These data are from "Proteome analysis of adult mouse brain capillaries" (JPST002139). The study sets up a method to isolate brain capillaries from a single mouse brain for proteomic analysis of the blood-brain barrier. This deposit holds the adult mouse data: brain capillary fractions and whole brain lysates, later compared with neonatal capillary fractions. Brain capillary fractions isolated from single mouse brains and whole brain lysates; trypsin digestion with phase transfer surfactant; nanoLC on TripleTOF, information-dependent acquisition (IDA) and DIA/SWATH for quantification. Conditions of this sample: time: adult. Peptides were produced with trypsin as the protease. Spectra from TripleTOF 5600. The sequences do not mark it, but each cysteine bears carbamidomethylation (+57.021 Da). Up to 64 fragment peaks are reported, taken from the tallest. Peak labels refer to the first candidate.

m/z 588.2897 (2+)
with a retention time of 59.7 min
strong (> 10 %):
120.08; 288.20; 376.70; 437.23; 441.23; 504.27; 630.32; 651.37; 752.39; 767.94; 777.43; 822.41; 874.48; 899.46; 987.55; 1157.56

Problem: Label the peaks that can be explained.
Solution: 288.20: y2 | 504.27: y4 | 752.39: y6 | 376.70: y6^2 | 899.46: y7 | 441.23: y7-H2O^2 | 120.08: imm. F

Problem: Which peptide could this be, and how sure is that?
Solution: EFFTFTDLR
Chance of being right: 99%

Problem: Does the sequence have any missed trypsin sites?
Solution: No.

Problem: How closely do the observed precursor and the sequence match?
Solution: Theoretical m/z 588.2902; mass error -0.9 ppm.

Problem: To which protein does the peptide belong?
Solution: Netrin-G2 (Ntng2, Q8R4F1), residues 245 to 253.